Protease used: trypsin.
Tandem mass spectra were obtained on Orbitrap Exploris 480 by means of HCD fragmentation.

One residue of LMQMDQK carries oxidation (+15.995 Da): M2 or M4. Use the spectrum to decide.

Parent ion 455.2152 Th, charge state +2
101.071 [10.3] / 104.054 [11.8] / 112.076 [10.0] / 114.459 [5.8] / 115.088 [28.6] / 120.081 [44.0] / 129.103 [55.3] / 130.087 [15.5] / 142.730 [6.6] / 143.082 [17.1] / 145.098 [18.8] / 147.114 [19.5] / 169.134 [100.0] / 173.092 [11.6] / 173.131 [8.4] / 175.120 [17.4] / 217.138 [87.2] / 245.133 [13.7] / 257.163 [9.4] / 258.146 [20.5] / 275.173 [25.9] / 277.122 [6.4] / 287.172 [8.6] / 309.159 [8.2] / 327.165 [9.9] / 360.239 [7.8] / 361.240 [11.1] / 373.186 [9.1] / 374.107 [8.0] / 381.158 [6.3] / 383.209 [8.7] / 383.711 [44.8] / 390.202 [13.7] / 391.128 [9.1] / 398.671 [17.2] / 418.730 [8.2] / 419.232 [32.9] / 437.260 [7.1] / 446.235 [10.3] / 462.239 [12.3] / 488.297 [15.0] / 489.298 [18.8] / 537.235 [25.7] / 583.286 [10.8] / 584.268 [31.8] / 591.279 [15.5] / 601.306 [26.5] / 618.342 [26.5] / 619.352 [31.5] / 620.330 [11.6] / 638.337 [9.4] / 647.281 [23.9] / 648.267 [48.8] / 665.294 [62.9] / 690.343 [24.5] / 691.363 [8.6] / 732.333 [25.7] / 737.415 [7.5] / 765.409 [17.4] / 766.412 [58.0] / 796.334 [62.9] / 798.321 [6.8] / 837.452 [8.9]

The answer is M4, corresponding to LMQM[Oxidation]DQK. The observation of b2 at 245.133, y4 at 537.235 and y5 at 665.294 is consistent with M4 and inconsistent with M2.

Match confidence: 99%
Ions assigned: {"immonium Q": 101.071, "immonium M": 104.054, "y1-H2O": 129.103, "y1-NH3": 130.087, "y1": 147.114, "a2": 217.138, "b2": 245.133, "y2-H2O": 257.163, "y2-NH3": 258.146, "y2": 275.173, "b3": 373.186, "y3": 390.202, "int. QM[Oxidation]D": 391.128, "y6++": 398.671, "y4": 537.235, "y5-H2O": 647.281, "y5-NH3": 648.267, "y5": 665.294, "y6-CH4SO": 732.333, "y6": 796.334}